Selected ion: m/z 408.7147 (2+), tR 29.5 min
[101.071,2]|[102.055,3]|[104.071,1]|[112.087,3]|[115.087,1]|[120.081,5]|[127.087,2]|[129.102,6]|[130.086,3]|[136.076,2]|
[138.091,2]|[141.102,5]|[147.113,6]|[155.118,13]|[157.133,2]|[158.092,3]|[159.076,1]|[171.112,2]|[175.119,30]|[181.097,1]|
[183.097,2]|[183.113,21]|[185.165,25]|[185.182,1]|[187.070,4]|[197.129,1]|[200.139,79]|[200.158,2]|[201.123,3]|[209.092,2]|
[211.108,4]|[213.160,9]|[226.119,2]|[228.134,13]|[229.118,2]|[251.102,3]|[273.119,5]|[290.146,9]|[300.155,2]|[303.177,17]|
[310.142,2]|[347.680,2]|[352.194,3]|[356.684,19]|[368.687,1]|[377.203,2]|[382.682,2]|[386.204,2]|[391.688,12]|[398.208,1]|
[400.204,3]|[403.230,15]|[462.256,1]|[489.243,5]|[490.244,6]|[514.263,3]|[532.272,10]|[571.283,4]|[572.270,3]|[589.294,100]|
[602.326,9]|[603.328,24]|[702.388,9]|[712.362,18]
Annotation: immonium E = 102.06, immonium R-NH3 = 112.09, y1-NH3 = 158.09, internal GE-CO = 159.08, internal LG = 171.11, y1 = 175.12, internal GE = 187.07, a2 = 200.14, internal ID-CO = 201.12, b2-NH3 = 211.11, b2 = 228.13, internal ID = 229.12, y2-NH3 = 273.12, y2 = 290.15, internal LGE = 300.16, y3-NH3 = 386.20, precursor-NH3²⁺ = 400.20, y3 = 403.23, y4-H2O = 514.26, y4 = 532.27, y5-H2O = 571.28, y5-NH3 = 572.27, y5 = 589.29
Proposed peptide: NLGEIDR
Chance of being right: 0.99
Other contenders: none in contention
PTMs: none; Molecular formula: C33H57N11O13; Monoisotopic mass: 815.4137 Da; Matched intensity: 54%; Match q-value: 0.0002; From protein: Pre-mRNA-splicing factor SYF1 (AXG93_2036s1020, A0A176VVV3); Residues: 714-720; Species: Marchantia polymorpha

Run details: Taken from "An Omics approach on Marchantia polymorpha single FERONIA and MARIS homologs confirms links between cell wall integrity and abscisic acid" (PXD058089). Species sampled: Marchantia polymorpha. Sample details: run type: fraction series; material: thallus with rhizoids; pooled conditions: Tak-1, Tak-2, Mpfer-1, Mpmri-1; extract: strong cation exchange fractionation; fraction: SCX fraction 6. Protease used: trypsin. MS instrument: Q Exactive Plus | fragmentation: HCD.